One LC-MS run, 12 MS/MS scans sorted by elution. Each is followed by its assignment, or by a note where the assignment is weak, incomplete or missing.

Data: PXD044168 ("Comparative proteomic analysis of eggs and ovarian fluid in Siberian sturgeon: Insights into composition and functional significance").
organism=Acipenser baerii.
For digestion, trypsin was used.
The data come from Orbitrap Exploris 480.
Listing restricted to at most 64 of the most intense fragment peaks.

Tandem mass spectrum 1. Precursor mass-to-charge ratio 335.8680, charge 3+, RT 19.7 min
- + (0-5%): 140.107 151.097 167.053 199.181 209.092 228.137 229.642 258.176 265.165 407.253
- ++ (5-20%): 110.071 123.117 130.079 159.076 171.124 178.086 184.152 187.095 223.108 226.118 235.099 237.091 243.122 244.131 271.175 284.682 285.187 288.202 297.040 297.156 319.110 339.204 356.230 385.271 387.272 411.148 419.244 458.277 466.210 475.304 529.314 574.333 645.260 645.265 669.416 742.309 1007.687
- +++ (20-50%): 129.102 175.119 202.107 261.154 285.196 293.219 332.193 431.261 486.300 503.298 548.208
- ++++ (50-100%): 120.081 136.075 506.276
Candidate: KLNFAVANK selected as M+1 (almost certain)
What each peak is:
120.081 imm(F)
129.102 y1-H2O
332.193 y3
431.261 y4
261.154 y2
503.298 b4
356.230 b3
339.204 b3-NH3
475.304 a4
244.131 y2-NH3
574.333 b5

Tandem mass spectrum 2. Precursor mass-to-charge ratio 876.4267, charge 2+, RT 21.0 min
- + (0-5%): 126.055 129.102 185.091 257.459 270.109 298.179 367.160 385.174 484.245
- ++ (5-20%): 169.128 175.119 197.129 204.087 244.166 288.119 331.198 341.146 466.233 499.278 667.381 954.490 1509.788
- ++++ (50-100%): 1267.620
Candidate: ADTPVPSEADTPAPAPSK selected as M+1 (highly likely)
What each peak is:
1267.620 y13
667.381 y7
331.198 y3
197.129 internal PV
954.490 y10
466.233 b5-H2O
288.119 b3
385.174 b4
484.245 b5
270.109 b3-H2O
367.160 b4-H2O
185.091 internal PS
298.179 internal TPV
129.102 y1-H2O

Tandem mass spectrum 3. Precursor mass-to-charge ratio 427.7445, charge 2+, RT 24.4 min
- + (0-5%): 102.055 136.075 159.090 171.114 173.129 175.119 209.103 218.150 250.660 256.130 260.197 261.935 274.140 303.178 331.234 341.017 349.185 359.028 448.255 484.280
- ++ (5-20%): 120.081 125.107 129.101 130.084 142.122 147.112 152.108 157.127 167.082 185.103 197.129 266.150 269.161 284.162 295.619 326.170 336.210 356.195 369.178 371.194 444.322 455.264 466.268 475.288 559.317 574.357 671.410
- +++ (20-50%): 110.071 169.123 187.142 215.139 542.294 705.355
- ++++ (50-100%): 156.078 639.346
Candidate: TIPFTFK selected as M+1 (more likely than not)
What each peak is:
639.346 y5
187.142 a2
542.294 y4
215.139 b2
147.112 y1
129.101 y1-H2O
130.084 y1-NH3
197.129 b2-H2O
120.081 imm(F)

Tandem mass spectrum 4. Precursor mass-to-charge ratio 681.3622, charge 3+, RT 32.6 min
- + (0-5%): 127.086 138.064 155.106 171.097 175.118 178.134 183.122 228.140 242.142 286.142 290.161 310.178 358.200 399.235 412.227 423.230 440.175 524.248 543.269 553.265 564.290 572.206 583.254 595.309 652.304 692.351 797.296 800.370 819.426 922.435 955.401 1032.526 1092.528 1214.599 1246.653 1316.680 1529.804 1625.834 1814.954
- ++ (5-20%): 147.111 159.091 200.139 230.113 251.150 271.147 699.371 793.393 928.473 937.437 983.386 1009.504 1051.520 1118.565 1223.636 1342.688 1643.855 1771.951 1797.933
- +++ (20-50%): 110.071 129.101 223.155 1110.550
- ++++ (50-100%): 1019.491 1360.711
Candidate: NIK(+43.01)NSPVKVPETQFQNR (highly likely)
What each peak is:
1019.491 y8
200.139 a2
1118.565 y9
793.393 y6
1797.933 y15-NH3
1643.855 y14
564.290 y4
922.435 y7
1529.804 y13
1814.954 y15
692.351 y5
1246.653 y10
399.235 b3
175.118 y1

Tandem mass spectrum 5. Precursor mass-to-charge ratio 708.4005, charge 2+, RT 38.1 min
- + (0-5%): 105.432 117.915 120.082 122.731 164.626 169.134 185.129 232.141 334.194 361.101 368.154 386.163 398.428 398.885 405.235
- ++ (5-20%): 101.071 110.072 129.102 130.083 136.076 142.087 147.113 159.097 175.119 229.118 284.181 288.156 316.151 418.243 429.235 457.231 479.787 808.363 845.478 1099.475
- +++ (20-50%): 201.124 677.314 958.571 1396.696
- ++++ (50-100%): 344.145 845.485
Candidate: DIDILPTTKGSVR selected as M+1 (almost certain)
What each peak is:
845.485 y8
344.145 b3
958.571 y9
201.124 a2
229.118 b2
457.231 b4
175.119 y1
316.151 a3
429.235 a4
418.243 y4
479.787 y9^2

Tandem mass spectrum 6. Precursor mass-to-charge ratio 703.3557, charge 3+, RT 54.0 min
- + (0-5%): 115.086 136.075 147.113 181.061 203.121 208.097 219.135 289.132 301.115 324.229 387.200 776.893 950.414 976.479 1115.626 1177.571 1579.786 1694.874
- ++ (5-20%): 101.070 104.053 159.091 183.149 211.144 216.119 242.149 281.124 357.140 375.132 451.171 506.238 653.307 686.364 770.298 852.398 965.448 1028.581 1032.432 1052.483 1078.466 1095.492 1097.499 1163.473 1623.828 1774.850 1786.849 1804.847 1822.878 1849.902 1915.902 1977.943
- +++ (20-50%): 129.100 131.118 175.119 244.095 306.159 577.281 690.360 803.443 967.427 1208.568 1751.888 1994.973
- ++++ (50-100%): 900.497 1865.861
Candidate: unidentified

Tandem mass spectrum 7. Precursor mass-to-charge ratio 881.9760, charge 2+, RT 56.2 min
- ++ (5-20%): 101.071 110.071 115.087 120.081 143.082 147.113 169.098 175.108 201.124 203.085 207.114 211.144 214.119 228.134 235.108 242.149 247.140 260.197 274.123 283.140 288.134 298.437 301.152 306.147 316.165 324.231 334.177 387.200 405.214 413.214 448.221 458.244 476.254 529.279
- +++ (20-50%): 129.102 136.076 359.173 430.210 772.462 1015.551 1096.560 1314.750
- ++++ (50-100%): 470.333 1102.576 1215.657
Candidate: AAASFVLSNESNTPLLK selected as M+1 (almost certain)
What each peak is:
1102.576 y10
1215.657 y11
470.333 y4
1314.750 y12
1015.551 y9
772.462 y7
129.102 y1-H2O
430.210 b5-H2O
143.082 b2
283.140 b4-H2O
288.134 internal ASF-H2O
529.279 b6-H2O
147.113 y1
260.197 y2
448.221 b5
301.152 b4
235.108 internal SF
306.147 internal ASF
120.081 imm(F)
211.144 internal PL
214.119 b3
316.165 internal SFV-H2O
207.114 internal SF-CO
334.177 internal SFV
405.214 internal ASFV
201.124 internal LS
324.231 internal PLL
115.087 a2

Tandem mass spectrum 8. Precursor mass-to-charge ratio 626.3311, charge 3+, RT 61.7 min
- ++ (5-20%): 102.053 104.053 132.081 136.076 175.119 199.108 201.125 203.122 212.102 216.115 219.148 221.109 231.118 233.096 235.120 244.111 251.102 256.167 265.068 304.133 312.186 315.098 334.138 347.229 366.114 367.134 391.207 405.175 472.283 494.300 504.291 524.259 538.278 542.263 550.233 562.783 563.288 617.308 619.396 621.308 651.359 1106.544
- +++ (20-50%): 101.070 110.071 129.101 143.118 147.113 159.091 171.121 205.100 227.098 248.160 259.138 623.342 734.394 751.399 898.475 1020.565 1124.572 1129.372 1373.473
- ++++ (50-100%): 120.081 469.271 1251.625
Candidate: LPHGVFTPEFQEFVTK selected as M+1 (highly likely)
What each peak is:
120.081 imm(F)
129.101 y1-H2O
898.475 y7
734.394 b7-H2O
623.342 y5
751.399 y6
248.160 y2
110.071 imm(H)
1124.572 y9
101.070 imm(Q)
147.113 y1
563.288 b10^2
1106.544 y9-H2O
651.359 b6
405.175 internal EFQ
562.783 y9^2
494.300 y4
538.278 internal PHGVF
347.229 y3
391.207 internal PHGV
504.291 b5

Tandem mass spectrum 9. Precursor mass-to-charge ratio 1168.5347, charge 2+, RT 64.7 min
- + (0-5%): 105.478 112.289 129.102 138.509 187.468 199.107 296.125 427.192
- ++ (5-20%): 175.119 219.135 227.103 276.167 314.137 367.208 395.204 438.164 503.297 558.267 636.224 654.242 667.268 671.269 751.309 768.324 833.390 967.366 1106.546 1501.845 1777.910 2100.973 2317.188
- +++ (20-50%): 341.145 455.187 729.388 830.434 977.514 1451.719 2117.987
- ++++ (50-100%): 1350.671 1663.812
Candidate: DTPENNPDTPFEFTPENLTR selected as M+2 (almost certain)
What each peak is:
1350.671 y11
1663.812 y14
729.388 y6
830.434 y7
455.187 internal PENN
1451.719 y12
977.514 y8
2117.987 y18
341.145 internal PEN
2100.973 y18-NH3
1106.546 y9
671.269 b6
654.242 b6-NH3
227.103 internal PE
967.366 b9-NH3
667.268 internal PENNPD
175.119 y1
768.324 b7
503.297 y4
314.137 b3
276.167 y2
199.107 internal TP
296.125 b3-H2O

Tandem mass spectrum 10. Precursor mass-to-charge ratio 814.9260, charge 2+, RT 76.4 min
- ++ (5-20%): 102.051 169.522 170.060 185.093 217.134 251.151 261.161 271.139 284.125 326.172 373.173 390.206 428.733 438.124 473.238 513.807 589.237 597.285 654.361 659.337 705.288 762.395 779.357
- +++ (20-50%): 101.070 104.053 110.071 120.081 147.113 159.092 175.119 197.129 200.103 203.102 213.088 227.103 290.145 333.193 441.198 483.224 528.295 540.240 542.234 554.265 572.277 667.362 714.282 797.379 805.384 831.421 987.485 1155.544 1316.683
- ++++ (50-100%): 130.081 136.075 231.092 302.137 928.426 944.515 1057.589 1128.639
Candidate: TEAAQALLTAMHLMK (almost certain)
What each peak is:
1128.639 y10
944.515 y8
302.137 b3
1057.589 y9
101.070 imm(Q)
110.071 imm(H)
831.421 y7
528.295 y4
147.113 y1
554.265 b6-H2O
213.088 b2-H2O
104.053 imm(M)
203.102 a2
483.224 b5-H2O
667.362 b13-H2O^2
572.277 b6
271.139 internal AAQ
373.173 b4
659.337 y5
284.125 b3-H2O

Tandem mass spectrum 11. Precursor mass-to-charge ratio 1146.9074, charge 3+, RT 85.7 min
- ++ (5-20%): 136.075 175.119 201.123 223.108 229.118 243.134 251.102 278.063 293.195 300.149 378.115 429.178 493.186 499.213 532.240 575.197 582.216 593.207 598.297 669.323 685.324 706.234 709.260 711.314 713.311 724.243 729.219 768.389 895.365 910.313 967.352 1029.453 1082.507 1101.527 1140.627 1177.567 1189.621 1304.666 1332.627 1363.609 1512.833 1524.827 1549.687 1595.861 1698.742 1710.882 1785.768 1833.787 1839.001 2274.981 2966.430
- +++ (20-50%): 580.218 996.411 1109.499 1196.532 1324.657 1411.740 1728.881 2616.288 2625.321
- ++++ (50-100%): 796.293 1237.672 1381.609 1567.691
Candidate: SYIEGYVPSQADVAVFDALSSPPSAELFHALR selected as M+2 (highly likely)
What each peak is:
1237.672 y11
2625.321 y25
1411.740 y13
223.108 a2
251.102 b2
499.213 internal PSQAD
175.119 y1
1524.827 y14
1710.882 y16
136.075 imm(Y)
713.311 b6
685.324 a6
1595.861 y15
532.240 b5-H2O
1304.666 y25-NH3^2
1140.627 y10
1177.567 b11-H2O

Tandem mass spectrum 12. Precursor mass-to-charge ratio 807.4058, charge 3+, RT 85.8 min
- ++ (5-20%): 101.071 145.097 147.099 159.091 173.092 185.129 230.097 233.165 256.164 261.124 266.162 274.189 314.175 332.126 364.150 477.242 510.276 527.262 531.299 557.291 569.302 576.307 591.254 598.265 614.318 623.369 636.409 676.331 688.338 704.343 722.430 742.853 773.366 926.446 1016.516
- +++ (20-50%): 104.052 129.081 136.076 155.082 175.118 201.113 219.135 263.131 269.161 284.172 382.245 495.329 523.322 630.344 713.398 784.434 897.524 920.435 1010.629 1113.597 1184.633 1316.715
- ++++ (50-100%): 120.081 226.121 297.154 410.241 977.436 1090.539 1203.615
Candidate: TAMEAALSTDMLATDLAYYLVR selected as M+1 (highly likely)
What each peak is:
784.434 y6
713.398 y5
1113.597 y9
104.052 imm(M)
136.076 imm(Y)
897.524 y7
155.082 b2-H2O
1184.633 y10
175.118 y1
688.338 b7
173.092 b2
274.189 y2
145.097 a2
332.126 internal AME
256.164 internal AAL